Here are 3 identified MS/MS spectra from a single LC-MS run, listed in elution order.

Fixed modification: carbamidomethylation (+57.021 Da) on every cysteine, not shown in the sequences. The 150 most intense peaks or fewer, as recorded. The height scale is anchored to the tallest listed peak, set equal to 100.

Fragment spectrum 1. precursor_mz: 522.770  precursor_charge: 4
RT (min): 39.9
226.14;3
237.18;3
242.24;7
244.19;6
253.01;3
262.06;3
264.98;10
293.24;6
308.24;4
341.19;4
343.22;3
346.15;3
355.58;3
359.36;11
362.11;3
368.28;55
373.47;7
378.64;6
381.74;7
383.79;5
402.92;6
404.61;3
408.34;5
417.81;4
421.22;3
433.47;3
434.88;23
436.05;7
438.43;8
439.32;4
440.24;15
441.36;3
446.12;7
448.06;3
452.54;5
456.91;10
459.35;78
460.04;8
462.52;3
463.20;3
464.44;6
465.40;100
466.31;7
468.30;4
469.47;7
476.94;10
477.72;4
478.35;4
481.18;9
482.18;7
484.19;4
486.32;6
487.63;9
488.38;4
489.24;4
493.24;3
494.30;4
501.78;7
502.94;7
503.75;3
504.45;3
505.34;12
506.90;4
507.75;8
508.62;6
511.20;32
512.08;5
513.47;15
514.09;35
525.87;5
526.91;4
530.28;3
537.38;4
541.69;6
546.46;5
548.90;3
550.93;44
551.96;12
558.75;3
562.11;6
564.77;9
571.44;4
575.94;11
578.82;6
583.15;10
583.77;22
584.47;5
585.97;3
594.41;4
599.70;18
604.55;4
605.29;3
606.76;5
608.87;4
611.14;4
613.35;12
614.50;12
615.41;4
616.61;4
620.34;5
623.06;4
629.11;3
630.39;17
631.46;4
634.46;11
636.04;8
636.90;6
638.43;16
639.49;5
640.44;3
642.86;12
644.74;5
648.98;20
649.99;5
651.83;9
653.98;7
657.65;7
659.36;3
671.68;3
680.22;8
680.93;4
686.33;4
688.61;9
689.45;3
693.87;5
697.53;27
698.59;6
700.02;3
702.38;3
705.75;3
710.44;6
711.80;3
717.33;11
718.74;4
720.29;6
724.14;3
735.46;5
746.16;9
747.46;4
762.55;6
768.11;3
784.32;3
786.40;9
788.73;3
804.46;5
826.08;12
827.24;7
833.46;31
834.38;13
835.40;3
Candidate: YEKEVHHDIREDVPPPK [99%]
PTMs: none
Theoretical neutral mass: 2087.0436 Da
Bonds covered: 5 of 16
Organism: Canis lupus
Matched peaks: b_13^3 or y_14-H2O^3 550.93, y_13^3 514.09, y_11^2 651.83, b_6 786.40, y_4 438.43, y_2 244.19, y_5 537.38

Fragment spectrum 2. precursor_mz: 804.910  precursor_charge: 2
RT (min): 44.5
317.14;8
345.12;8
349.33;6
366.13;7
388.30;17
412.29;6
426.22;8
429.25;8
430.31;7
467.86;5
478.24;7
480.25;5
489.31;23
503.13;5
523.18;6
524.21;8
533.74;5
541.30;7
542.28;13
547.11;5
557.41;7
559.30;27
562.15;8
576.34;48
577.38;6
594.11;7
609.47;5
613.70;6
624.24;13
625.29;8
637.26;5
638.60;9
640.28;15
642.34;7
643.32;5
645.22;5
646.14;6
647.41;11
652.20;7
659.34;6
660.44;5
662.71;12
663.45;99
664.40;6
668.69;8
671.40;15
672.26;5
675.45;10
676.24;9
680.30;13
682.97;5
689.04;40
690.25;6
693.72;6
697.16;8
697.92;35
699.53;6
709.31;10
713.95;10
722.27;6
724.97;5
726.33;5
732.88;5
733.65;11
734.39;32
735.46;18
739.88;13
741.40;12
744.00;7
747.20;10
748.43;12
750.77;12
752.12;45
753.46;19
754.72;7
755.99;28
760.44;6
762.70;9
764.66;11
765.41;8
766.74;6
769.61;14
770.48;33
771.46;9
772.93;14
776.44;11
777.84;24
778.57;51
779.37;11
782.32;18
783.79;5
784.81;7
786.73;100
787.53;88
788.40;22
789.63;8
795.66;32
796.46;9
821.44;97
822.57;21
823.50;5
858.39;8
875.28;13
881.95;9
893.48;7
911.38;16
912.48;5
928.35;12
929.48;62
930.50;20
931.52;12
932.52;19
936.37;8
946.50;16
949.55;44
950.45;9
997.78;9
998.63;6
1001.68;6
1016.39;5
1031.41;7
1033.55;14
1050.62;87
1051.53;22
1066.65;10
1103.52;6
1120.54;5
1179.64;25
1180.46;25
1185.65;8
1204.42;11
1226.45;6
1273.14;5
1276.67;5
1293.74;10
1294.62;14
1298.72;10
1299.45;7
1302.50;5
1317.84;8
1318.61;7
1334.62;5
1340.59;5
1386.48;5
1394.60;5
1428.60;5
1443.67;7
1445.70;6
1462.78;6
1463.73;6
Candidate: LTTNETQSASSTLQK [99%]
PTMs: none
Theoretical neutral mass: 1607.8002 Da
Bonds covered: 14 of 14
Organism: Canis lupus
Matched peaks: y_6 663.45, y_8 821.44, y_10 1050.62, b_9-NH3 929.48, y_5 576.34, y_9 949.55, y_13-H2O^2 689.04, y_13^2 697.92, b_7-H2O 770.48, y_7 734.39, precursor-H2O^2 795.66, b_5 559.30, y_11 1179.64, y_4 489.31, y_10+i 1051.53, y_8+i 822.57, b_9-NH3+i 930.50, y_9-NH3 932.52, y_7+i 735.46, y_3 388.30, b_9 946.50, b_10 or y_10-NH3 1033.55, b_5-NH3 542.28, y_14^2 748.43, y_12^2 647.41, y_12 1293.74, y_9+i 950.45, b_7-H2O+i 771.46, b_8-NH3 858.39, b_5-H2O 541.30, b_6-H2O 642.34, b_11-NH3 1103.52, b_4-H2O 412.29, b_14+i 1463.73, b_14 1462.78, b_14-NH3 1445.70, y_5+i 577.38, a_7 760.44, y_6+i 664.40, b_10-NH3 1016.39, y_13 1394.60, b_11 1120.54, b_13 1334.62, y_12-NH3 1276.67

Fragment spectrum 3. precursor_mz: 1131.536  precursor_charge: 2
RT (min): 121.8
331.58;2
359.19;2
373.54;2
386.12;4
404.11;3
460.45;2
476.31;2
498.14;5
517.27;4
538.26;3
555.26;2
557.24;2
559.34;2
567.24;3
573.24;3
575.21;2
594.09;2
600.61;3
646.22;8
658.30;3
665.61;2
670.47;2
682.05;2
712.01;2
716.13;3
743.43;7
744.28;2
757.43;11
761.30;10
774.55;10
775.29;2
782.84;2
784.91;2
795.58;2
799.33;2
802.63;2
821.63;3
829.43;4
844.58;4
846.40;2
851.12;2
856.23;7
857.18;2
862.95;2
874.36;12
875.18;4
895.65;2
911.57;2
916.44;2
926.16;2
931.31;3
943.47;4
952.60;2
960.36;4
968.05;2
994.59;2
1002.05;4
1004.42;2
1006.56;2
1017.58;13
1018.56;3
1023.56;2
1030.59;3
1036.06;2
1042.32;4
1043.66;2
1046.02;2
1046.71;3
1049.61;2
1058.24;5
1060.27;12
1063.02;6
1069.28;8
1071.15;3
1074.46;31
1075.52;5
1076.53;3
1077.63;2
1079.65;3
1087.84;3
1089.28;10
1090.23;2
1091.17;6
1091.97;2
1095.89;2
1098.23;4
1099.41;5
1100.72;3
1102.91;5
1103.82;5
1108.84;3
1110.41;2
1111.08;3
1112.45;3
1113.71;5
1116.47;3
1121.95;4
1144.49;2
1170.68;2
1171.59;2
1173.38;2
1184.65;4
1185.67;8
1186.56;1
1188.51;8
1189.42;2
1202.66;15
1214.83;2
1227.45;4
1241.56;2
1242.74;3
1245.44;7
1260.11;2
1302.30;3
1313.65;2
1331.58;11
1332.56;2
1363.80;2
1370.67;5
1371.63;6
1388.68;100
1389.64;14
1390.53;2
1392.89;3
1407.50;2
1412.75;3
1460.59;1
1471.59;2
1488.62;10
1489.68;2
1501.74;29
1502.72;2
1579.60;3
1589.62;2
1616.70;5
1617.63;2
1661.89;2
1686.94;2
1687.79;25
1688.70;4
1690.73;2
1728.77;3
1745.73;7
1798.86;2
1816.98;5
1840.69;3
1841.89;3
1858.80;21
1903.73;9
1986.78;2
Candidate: CVVSEWIGEQGGWQEIQEK [99%]
PTMs: only the fixed ones
Theoretical neutral mass: 2261.0423 Da
Bonds covered: 15 of 18
Matched peaks: y_12 1388.68, y_9 1074.46, y_13 1501.74, y_14 1687.79, b_16 1858.80, y_10 1202.66, y_12+i 1389.64, y_8 1017.58, b_9 1060.27, b_7 874.36, y_11 1331.58, y_6-NH3 757.43, b_6 761.30, b_13 1488.62, y_6 774.55, y_16 1903.73, b_10 1188.51, y_5 646.22, b_15 1745.73, b_11 1245.44, y_12-NH3 1371.63, y_9+i 1075.52, b_14 1616.70, y_12-H2O 1370.67, y_4 517.27, b_7+i 875.18, y_17^2 1002.05, y_14+i 1688.70, y_7 960.36, y_3-H2O 386.12, b_11-H2O 1227.45, y_3 404.11, b_8 931.31, b_15-NH3 1728.77, y_8+i 1018.56, b_17 1986.78, b_5 575.21, b_3 359.19, y_11-H2O 1313.65, b_13-NH3 1471.59, a_7 846.40, y_13+i 1502.72, y_11+i 1332.56, b_10+i 1189.42, b_13+i 1489.68, b_14+i 1617.63

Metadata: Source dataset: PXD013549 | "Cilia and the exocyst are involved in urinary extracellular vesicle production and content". The origin of the sample is Canis lupus familiaris. Digestion was done with trypsin. Data acquired on LTQ Orbitrap Elite. Fragment m/z values are accurate only to about 0.5.